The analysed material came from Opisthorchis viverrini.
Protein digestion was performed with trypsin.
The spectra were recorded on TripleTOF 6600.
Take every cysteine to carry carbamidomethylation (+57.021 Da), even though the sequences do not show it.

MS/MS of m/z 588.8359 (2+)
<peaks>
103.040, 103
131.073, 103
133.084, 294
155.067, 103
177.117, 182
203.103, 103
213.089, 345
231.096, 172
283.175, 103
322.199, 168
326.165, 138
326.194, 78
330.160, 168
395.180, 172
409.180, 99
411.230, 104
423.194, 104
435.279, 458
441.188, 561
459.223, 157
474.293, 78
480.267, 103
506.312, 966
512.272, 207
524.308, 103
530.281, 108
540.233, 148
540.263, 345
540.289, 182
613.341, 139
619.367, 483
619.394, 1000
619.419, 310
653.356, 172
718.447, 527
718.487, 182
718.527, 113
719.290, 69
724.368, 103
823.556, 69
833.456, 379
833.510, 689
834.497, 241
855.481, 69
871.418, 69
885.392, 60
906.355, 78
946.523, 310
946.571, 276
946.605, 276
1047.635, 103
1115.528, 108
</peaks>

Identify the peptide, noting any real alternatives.
#1 ETIDVLALFR: 99%

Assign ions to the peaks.
| m/z | ion |
|---|---|
| 203.103 | a2 |
| 213.089 | b2-H2O |
| 231.096 | b2 |
| 326.165 | b3-H2O |
| 435.279 | y3 |
| 506.312 | y4 |
| 524.308 | y9^2+ |
| 540.263 | b5-H2O |
| 619.394 | y5 |
| 653.356 | b6-H2O |
| 718.447 | y6 |
| 855.481 | b8 |
| 946.571 | y8 |
| 1047.635 | y9 |

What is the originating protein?
ABC transporter, ATP-binding protein (T265_13344, A0A075A1W2), residues 892 to 901.

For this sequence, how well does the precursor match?
Calculated m/z 588.8348 implies an error of +1.9 ppm.